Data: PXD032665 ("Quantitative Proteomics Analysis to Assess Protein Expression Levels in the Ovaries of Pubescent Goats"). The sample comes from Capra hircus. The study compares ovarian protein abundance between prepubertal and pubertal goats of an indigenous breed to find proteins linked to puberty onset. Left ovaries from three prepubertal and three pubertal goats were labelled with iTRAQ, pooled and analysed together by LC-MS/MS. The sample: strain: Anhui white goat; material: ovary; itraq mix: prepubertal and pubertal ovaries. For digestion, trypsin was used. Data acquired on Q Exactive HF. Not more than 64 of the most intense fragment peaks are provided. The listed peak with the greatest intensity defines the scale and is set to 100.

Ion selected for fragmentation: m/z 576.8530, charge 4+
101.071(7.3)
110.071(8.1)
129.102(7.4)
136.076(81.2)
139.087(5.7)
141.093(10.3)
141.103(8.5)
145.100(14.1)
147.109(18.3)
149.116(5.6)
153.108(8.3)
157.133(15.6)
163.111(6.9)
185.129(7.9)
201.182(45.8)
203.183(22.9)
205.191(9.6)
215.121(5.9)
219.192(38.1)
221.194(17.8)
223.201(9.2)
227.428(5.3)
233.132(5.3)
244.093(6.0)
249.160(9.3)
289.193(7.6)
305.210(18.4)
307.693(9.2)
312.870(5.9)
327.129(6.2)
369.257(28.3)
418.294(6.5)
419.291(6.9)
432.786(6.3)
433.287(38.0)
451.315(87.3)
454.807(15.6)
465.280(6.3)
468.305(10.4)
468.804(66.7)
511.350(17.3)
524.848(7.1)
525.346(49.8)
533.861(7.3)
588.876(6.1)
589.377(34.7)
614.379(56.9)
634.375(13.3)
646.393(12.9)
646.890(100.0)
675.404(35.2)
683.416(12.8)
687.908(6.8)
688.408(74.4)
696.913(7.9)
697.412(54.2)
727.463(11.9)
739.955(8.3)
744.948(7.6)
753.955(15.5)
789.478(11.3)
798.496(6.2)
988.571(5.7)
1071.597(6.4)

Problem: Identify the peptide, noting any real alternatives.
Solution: [+304.2054]-K[+304.2054]QALQDTLALYK[+304.2054]
Posterior probability: 0.99

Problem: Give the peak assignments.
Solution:
- 101.071: Imm-Q
- 136.076: Imm-Y
- 157.133: int AL-CO
- 185.129: int AL
- 244.093: int QD
- 305.210: tag ion
- 307.693: y2++
- 369.257: b1++
- 433.287: b2++
- 451.315: y1
- 468.804: b3++
- 525.346: b4++
- 589.377: b5++
- 614.379: y2
- 646.890: b6++
- 688.408: b7-H2O++
- 697.412: b7++
- 727.463: y3
- 744.948: b8-H2O++
- 753.955: b8++
- 789.478: b9++
- 798.496: y4

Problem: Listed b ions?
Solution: b1, b2, b3, b4, b5, b6, b7, b8 and b9.

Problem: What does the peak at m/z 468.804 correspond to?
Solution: m/z 468.804: b3++, the first 3 residues (KQA), charge 2+.

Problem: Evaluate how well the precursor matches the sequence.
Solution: With a calculated m/z of 576.8568, the error comes to -6.6 ppm.

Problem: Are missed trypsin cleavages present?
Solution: No cut occurred after K1, so the count is 1.